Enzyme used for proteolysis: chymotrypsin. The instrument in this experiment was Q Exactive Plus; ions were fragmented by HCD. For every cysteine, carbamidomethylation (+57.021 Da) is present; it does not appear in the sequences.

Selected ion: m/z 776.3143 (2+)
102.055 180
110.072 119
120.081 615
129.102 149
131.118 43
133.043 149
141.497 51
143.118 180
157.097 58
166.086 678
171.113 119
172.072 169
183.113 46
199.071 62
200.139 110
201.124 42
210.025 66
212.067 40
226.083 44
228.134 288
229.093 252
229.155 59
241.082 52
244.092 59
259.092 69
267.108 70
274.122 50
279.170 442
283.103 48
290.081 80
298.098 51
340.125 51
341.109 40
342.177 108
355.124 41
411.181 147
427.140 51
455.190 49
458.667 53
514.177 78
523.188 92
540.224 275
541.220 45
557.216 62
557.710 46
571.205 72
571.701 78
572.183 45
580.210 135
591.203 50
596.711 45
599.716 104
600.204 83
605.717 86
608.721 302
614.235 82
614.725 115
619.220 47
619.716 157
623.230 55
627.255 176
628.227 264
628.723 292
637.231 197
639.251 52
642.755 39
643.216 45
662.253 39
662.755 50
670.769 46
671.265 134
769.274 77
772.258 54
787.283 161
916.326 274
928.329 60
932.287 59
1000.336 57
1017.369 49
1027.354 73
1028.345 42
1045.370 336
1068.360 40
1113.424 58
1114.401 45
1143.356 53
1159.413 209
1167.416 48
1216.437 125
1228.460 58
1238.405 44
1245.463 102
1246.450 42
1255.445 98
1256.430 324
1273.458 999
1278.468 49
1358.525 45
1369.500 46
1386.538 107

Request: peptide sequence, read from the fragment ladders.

The precursor at m/z 776.3143 with charge 2+ has a neutral mass of 1550.614 Da.

b series, N-terminal end first, starting from the mass of a proton (1.007):
b2 274.122: +273.115 = possibly C(+57.02) + L/I, or S + W (order not shown)
b3 411.181: +137.059 = H
b4 540.224: +129.043 = E
b5 627.255: +87.031 = S
b6 787.283: +160.028 = C(+57.02)
b7 916.326: +129.043 = E
b8 1045.370: +129.044 = E
b9 1159.413: +114.043 = N
b10 1216.437: +57.024 = G
b11 1273.458: +57.021 = G
b12 1386.538: +113.080 = L/I
What is left from the last b ion to MH+ less water: 147.07 = F

These singly charged ions give only part of the sequence: (273.115 Da)HESCEENGGLF. Read L as L or I.

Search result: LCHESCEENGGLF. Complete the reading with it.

The gap of 273.115 is LC(+57.02), calculated 273.115.
Whole peptide: calculated 1550.613 Da, measured 1550.614.

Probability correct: 0.99
Explained peaks:
102.055: imm. E
110.072: imm. H
120.081: imm. F
133.043: imm. C(cam)
143.118: int. GL-CO
166.086: y1
171.113: int. GL
172.072: int. NG
226.083: int. EN-H2O
228.134: int. GGL
229.093: int. NGG
241.082: int. EE-H2O
244.092: int. EN
259.092: int. EE
267.108: int. HE
274.122: b2
279.170: y2
290.081: int. CE
298.098: int. CH
342.177: int. NGGL
411.181: b3
427.140: int. CHE
458.667: b7²⁺
523.188: b8²⁺
540.224: b4
571.205: b9-H2O²⁺
571.701: b9-NH3²⁺
580.210: b9²⁺
599.716: b10-H2O²⁺
600.204: b10-NH3²⁺
608.721: b10²⁺
627.255: b5
628.227: b11-H2O²⁺
628.723: b11-NH3²⁺
637.231: b11²⁺
769.274: b6-H2O
787.283: b6
916.326: b7
1017.369: a8
1027.354: b8-H2O
1045.370: b8
1159.413: b9
1216.437: b10
1245.463: a11
1255.445: b11-H2O
1256.430: b11-NH3
1273.458: b11
1386.538: b12